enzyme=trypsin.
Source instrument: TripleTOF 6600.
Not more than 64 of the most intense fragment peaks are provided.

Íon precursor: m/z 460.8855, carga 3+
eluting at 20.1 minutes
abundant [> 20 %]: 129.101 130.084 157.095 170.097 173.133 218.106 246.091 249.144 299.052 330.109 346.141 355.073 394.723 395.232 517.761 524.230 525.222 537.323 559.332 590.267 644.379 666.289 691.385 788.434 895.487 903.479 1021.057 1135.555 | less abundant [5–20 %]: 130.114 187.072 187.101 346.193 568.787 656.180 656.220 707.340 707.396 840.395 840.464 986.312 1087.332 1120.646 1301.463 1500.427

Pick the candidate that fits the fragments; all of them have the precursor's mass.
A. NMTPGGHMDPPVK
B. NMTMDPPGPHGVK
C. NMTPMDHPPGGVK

NMTMDPPGPHGVK (B).

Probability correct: 0.99
Peak identities:
129.10 y1-H2O+
130.08 y1-NH3+
246.09 b2+
330.11 b3-NH3+
346.19 y7++
394.72 y8++
517.76 y10++
537.32 y5+
691.39 y7+
788.43 y8+
903.48 y9+
1135.56 y11+